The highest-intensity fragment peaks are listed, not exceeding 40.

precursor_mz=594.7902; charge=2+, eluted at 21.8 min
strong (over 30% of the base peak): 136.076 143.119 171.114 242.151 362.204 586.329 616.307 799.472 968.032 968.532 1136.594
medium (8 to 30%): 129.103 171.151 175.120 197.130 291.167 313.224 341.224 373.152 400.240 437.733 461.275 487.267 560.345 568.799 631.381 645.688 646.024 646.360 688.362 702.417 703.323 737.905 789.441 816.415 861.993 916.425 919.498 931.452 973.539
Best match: AWDLSPTGEGR
Confidence: good
Other possibilities: nothing close
Modifications: none; Monoisotopic mass: 1187.5571 Da; Mass error: +7.4 ppm; Share of listed intensity explained: 8%; Bond coverage: 4 of 10; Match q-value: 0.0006; Order taken from the database: A1-W2, L4-S5, P6-G10
Peak assignments: y6 (616.307); y9 (931.452); b3 (373.152); y1 (175.120); y8 (816.415)
Likely interfering peptide: VAAVVPDSAHRPIVYPAAVVAGSK/4 at m/z 594.34, with b2 (171.114); b3 (242.151); y3 (291.167); y4 (362.204); y5 (461.275); y6 (560.345); y7 (631.381); y8 (702.417); y9 (799.472)

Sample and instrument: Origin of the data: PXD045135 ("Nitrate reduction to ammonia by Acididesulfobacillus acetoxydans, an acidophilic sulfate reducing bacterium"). Sample species: Acididesulfobacillus acetoxydans. Enzyme used for proteolysis: trypsin. Fragmentation was carried out by HCD, with Orbitrap Exploris 480 as the instrument.